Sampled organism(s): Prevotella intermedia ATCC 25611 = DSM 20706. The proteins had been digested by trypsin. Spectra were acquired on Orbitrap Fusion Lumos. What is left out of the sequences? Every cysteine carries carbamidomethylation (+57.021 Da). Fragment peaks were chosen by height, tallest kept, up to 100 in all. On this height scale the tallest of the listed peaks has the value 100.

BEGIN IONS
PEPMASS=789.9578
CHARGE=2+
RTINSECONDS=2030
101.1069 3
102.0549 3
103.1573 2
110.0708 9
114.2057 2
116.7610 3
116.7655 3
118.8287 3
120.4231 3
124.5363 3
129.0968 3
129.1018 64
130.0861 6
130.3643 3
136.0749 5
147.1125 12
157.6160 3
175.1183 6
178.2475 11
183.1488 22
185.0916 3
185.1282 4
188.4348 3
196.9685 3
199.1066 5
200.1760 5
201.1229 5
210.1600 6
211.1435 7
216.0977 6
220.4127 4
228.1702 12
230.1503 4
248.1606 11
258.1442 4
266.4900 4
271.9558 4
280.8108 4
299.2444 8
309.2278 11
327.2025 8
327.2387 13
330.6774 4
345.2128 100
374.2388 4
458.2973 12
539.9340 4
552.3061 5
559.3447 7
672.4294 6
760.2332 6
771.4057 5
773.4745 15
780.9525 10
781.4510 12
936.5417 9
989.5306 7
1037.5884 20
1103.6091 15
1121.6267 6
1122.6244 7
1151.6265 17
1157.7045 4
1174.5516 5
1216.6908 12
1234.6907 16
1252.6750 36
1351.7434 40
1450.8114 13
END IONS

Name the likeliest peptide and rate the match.
KVVTNTYTLTLPTK (secure)

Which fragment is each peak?
m/z 101.1069: a1
m/z 129.1018: y1-H2O
m/z 130.0861: y1-NH3
m/z 136.0749: imm(Y)
m/z 147.1125: y1
m/z 199.1066: int. PT
m/z 200.1760: a2
m/z 201.1229: int. VT
m/z 210.1600: b2-H2O
m/z 211.1435: b2-NH3
m/z 216.0977: int. TN
m/z 228.1702: b2
m/z 230.1503: y2-H2O
m/z 248.1606: y2
m/z 299.2444: a3
m/z 309.2278: b3-H2O
m/z 327.2025: y3-H2O
m/z 327.2387: b3
m/z 345.2128: y3
m/z 458.2973: y4
m/z 552.3061: b10-H2O^2
m/z 559.3447: y5
m/z 672.4294: y6
m/z 773.4745: y7
m/z 780.9525: precursor-H2O^2
m/z 781.4510: precursor-NH3^2
m/z 936.5417: y8
m/z 1037.5884: y9
m/z 1103.6091: b10-H2O
m/z 1121.6267: b10
m/z 1122.6244: b10 iso1
m/z 1151.6265: y10
m/z 1216.6908: b11-H2O
m/z 1252.6750: y11
m/z 1351.7434: y12
m/z 1450.8114: y13